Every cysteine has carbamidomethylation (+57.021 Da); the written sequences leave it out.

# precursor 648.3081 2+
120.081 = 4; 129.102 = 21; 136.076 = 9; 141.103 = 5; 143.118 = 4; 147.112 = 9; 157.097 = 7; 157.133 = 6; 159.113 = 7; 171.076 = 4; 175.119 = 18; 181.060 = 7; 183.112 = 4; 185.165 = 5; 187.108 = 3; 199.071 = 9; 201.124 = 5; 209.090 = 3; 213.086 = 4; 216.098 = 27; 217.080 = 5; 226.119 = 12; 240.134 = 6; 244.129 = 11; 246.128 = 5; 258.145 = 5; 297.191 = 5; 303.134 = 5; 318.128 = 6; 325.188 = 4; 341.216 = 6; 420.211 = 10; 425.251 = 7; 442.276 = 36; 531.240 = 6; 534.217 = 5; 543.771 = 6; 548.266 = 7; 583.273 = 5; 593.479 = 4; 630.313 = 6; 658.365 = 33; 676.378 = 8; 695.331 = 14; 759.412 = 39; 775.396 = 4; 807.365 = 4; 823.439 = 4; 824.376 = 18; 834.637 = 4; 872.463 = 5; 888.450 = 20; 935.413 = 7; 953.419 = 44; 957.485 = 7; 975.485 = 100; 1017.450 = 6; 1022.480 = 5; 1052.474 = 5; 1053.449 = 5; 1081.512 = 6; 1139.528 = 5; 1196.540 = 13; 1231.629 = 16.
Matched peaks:
  120.081 imm F
  129.102 a2+
  147.112 y1+
  157.097 b2+
  226.119 b3-H2O+
  244.129 b3+
  258.145 y2-H2O+
  325.188 b4-H2O+
  420.211 y4+
  531.240 y5-NH3+
  534.217 int(EEFQ)
  548.266 y5+
  583.273 b6-H2O+
  695.331 y6+
  824.376 y7+
  935.413 y8-H2O+
  953.419 y8+
  1139.528 y10+
  1196.540 y11+
Match: VGSVEEFQGSEK - 99%
Modified residues: none
Molecular formula: C55H86N14O22
Monoisotopic mass: 1294.6041 Da
Error: -1.9 ppm
Share of listed intensity explained: 30%
Backbone bonds with an ion: 9 of 11
Neutral mass: 1294.602 Da

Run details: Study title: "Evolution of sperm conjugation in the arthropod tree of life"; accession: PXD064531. Conditions of this sample: organism: Cuerna striata; material: spermatostyles (pooled from several males); extract: SDS-PAGE gel slice, in-gel tryptic digest; fraction: gel slice 2. For digestion, trypsin was used. Mass spectrometer used: Orbitrap Fusion Lumos.